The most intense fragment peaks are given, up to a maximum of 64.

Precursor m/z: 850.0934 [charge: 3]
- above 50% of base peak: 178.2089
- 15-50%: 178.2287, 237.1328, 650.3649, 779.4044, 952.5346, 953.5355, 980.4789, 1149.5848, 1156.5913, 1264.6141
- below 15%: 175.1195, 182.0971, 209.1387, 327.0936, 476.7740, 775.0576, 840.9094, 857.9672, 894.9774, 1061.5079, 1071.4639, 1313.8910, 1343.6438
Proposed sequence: HVAEVLEYTK(gg)DEQLESLFQR (probable)
Modifications: a diglycine remnant of ubiquitin on K10 | Theoretical neutral mass: 2547.2605 Da | Intensity explained: 28% | Source protein: Eukaryotic translation initiation factor 2 subunit 1 (EIF2S1, P05198) | Protein's organism: Homo sapiens | Observed mass: 2547.258 Da
Labelled peaks: 175.1195 y1, 209.1387 a2, 237.1328 b2, 650.3649 y5, 779.4044 y6, 1149.5848 y9, 1156.5913 y18++, 1264.6141 y10

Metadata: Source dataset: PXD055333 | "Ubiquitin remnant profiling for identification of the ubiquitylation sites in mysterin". The sample under study is from Homo sapiens. Experimental condition: strain: HEK293T; material: cells; genotype: mysterin ATPase mutant (K2426A/K2775A) overexpression; extract: K-ε-GG ubiquitin remnant peptide enrichment. Digestion was done with trypsin. Acquired on Orbitrap Fusion Lumos with HCD.